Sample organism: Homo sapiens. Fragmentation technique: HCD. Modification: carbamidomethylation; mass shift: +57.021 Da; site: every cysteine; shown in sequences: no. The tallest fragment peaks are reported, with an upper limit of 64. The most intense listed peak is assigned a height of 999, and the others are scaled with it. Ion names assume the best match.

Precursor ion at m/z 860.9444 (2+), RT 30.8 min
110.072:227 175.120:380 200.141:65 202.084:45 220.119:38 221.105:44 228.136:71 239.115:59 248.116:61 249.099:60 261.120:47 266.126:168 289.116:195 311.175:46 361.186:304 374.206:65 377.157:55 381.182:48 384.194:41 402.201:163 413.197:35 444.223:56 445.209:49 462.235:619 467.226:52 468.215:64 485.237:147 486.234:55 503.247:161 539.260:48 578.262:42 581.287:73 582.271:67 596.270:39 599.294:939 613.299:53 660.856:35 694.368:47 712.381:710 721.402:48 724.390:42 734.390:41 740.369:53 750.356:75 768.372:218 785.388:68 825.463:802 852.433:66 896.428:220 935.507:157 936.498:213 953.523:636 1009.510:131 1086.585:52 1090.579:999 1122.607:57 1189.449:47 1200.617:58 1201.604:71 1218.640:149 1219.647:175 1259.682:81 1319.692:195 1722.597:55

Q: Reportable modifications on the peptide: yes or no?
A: None.

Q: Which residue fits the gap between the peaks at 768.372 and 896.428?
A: Gap of 128.056 observed, consistent with residue mass 128.059 for glutamine (Q).

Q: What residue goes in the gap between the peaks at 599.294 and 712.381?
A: Here the gap is 113.087, a match for leucine or isoleucine (L/I) with its residue mass of 113.084.

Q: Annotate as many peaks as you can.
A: 175.120 [y1 +R], 361.186 [y3 +GE], 462.235 [y4 +T], 599.294 [y5 +H], 712.381 [y6 +L], 825.463 [y7 +L], 953.523 [y8 +Q], 1090.579 [y9 +H], 1218.640 [y10 +Q], 1319.692 [y11 +T], 289.116 [b3 +SSN], 402.201 [b4 +L], 503.247 [b5 +T], 768.372 [b7 +QH], 896.428 [b8 +Q], 1009.510 [b9 +L], 1122.607 [b10 +L], 444.223 [y4-H2O], 445.209 [y4-NH3], 581.287 [y5-H2O], 582.271 [y5-NH3], 694.368 [y6-H2O], 935.507 [y8-H2O], 936.498 [y8-NH3], 384.194 [b4-H2O], 485.237 [b5-H2O], 613.299 [b6-H2O], 750.356 [b7-H2O], 261.120 [a3], 374.206 [a4], 740.369 [a7], 852.433 [precursor-NH3²⁺], 200.141 [internal-NL-CO], 202.084 [internal-SN], 221.105 [internal-HT-H2O], 228.136 [internal-NL], 239.115 [internal-HT], 266.126 [internal-QH], 110.072 [Imm-H], 1219.647 [y10 iso1]

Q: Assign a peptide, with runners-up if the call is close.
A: SSNLTQHQLLHTGER
Match probability: 0.99
Other contenders: none

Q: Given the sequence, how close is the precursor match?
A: Against the calculated m/z of 860.9399, the error is +5.2 ppm.

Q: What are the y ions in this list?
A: y1, y3, y4, y5, y6, y7, y8, y9, y10 and y11.

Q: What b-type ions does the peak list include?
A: b3, b4, b5, b7, b8, b9 and b10.